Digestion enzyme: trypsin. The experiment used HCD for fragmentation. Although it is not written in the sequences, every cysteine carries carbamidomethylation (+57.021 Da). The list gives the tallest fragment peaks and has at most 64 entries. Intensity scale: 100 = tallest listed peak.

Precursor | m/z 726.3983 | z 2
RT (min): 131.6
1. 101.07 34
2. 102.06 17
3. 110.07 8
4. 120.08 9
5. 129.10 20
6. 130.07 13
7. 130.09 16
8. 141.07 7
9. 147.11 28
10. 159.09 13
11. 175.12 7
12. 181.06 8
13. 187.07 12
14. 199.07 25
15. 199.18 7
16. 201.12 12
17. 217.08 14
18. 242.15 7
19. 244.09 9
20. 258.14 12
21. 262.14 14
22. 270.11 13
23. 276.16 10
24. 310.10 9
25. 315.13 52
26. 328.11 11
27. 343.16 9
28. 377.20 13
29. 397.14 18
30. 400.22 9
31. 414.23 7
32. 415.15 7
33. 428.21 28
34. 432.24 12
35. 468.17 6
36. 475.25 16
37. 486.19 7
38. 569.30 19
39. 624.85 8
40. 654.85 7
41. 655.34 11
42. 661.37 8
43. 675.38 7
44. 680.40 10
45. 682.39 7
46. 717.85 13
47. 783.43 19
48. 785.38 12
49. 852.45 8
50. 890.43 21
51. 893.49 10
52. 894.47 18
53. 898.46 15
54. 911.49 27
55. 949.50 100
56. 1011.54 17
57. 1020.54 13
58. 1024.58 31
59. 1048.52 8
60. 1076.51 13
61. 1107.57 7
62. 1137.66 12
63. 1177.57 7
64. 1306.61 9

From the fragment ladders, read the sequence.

The precursor ion (m/z 726.3983, charge 2+) has a neutral mass of 1450.782 Da.

y series, reading in from the C-terminus, initial value water plus a proton (19.018):
y1 147.11: +128.09 = K
y2 262.14: +115.03 = D
y4 432.24: +170.10 = maybe A + V, or G + L/I; order not shown
y5 569.30: +137.06 = H
y6 682.39: +113.09 = L/I
y7 783.43: +101.04 = T
y8 911.49: +128.06 = Q
y9 1024.58: +113.09 = L/I
y10 1137.66: +113.08 = L/I
Interval from the last y ion to the full peptide (MH+): 314.13 = maybe Q + W; order not shown

b ions read from the N-terminal end; the starting point is a proton (1.007):
b? 187.07: +186.06 = maybe W, or A + D, or E + G; order not shown
b? 315.13: +128.06 = Q
b? 428.21: +113.08 = L/I
b? 1020.54: +592.33 = an unread stretch

Sequence with mass gaps: [186.06 Da]QLLQTLH[170.10 Da]DK. Any L could be I.

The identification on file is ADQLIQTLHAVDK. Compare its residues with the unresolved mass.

- AD: calculated 186.064, observed 186.06
- AV: calculated 170.106, observed 170.10
Total: 1450.778 Da calculated, 1450.782 Da from the precursor.

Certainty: very high
What each peak is: 101.07 = imm Q, 110.07 = imm H, 129.10 = y1-18, 130.09 = y1-17, 147.11 = y1, 187.07 = b2, 262.14 = y2, 315.13 = b3, 400.22 = a4, 414.23 = y4-18, 428.21 = b4, 432.24 = y4, 569.30 = y5, 624.85 = y11-17^2, 682.39 = y6, 783.43 = y7, 893.49 = y8-18, 894.47 = y8-17, 911.49 = y8, 1020.54 = b9, 1024.58 = y9, 1137.66 = y10